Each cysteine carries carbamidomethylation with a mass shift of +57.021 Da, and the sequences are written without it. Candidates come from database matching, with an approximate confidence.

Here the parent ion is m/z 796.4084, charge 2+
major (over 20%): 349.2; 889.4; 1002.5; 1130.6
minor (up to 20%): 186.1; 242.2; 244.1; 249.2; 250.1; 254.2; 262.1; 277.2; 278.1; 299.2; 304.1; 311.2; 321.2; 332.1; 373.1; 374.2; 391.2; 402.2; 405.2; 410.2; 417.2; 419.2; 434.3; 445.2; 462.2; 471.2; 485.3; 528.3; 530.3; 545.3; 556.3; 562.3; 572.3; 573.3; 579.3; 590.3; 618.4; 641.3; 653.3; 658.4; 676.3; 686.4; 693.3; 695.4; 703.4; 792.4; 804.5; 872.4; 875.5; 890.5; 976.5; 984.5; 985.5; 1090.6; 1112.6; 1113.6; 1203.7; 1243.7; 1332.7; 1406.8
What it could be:
- ANYLQLPVNCPFR (99%)
Modified residues: only the fixed ones
Calculated mass: 1590.7977 Da
Precursor error: +2.9 ppm
Matched intensity: 76%
Neutral mass: 1590.802 Da
Termini: one end was not made by the enzyme
What each peak is: 419.2 is y3+, 579.3 is y4+, 693.3 is y5+, 792.4 is y6+, 889.4 is y7+, 1002.5 is y8+, 1130.6 is y9+, 1243.7 is y10+, 186.1 is b2+, 349.2 is b3+, 462.2 is b4+, 590.3 is b5+, 703.4 is b6+, 304.1 is y2-H2O+, 402.2 is y3-NH3+, 676.3 is y5-NH3+, 872.4 is y7-NH3+, 1112.6 is y9-H2O+, 1113.6 is y9-NH3+, 332.1 is b3-NH3+, 445.2 is b4-NH3+, 572.3 is b5-H2O+, 573.3 is b5-NH3+, 686.4 is b6-NH3+, 321.2 is a3+, 434.3 is a4+, 890.5 is y7+ 13C

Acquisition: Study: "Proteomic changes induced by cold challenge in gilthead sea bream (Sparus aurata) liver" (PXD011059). This one is from Sparus aurata. Conditions of this sample: material: liver (pool of three fish); time: t0 (start, 18 °C); medium: experimental feed formulation; setting: recirculating aquaculture system tanks; extract: urea/thiourea/CHAPS protein extract, filter-aided tryptic digest. The digestion used trypsin. Acquisition instrument: Q-Tof Ultima. Fragment masses are of low resolution, good to about 0.5 m/z.